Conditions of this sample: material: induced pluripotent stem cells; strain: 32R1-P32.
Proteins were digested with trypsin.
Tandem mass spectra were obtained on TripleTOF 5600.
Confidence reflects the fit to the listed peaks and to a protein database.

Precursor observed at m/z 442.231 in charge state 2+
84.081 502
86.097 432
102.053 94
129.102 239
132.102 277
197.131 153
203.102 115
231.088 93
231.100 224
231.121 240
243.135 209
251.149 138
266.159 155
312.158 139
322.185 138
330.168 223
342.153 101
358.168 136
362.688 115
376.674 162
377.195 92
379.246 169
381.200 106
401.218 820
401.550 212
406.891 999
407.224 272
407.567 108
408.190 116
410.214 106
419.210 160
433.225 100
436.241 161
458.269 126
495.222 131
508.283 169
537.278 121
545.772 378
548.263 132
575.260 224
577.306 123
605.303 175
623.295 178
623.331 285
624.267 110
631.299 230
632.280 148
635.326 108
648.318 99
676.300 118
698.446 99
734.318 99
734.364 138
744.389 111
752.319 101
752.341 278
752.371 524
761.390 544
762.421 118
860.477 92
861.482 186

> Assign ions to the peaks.
y1 132.102; b2 266.159; b3 379.246; b4 508.283; b5++ 312.158; b6 752.371; y2-H2O 243.135; y3-H2O 358.168; b5-H2O 605.303; prec-H2O++ 433.225; imm(K-NH3) 84.081; imm(L/I) 86.097; imm(E) 102.053

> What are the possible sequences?
KHLEDEL
Certainty: very likely, 95%
Other candidates: none close

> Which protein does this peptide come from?
Thioredoxin domain-containing protein 12 (TXNDC12, O95881), residues 166 to 172.

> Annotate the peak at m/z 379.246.
m/z 379.246 is identified as b3, representing the first 3 residues (KHL), charge 1+.

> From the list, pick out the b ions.
b2, b3, b4, b5 and b6.

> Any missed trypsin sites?
After K1; 1 in total.